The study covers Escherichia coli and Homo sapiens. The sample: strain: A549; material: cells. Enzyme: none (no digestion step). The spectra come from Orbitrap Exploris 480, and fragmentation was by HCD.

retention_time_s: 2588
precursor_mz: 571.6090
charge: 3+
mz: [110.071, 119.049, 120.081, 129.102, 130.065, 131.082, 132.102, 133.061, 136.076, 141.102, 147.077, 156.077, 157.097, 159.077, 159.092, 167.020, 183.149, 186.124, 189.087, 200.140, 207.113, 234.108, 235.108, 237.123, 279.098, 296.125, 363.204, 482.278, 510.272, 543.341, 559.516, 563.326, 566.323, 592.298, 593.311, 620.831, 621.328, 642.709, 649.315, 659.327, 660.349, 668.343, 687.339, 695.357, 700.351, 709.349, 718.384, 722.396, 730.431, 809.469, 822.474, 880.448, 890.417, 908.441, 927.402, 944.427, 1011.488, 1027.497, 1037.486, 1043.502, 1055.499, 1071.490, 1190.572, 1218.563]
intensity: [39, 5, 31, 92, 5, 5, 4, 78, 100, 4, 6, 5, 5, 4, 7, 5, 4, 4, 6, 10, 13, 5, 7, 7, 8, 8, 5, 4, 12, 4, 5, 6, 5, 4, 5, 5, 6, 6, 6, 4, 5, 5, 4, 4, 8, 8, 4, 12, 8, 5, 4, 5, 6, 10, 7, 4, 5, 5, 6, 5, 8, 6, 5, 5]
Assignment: YAKFSATPRYMTYN
ID confidence: 0.99
Other contenders: none
PTMs: none
Monoisotopic mass: 1711.8028 Da
Error: +1.4 ppm
Explained intensity: 48%
Bonds covered: 8 of 13
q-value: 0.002
Precursor neutral mass: 1711.805 Da
Residues whose order the peaks leave open: Y1-A2, S5-A6, P8-Y10, M11-T12
Assignments: 120.08: immonium F, 131.08: SA-CO internal, 133.06: y1, 136.08: immonium Y, 159.08: SA internal, 200.14: AK internal, 207.11: a2, 235.11: b2, 279.10: y2-NH3, 296.13: y2, 363.20: b3, 482.28: a4, 510.27: b4, 593.31: b10^2, 649.32: PRYMT internal, 668.34: b6, 700.35: b12-H2O^2, 709.35: b12^2, 927.40: y7-NH3, 944.43: y7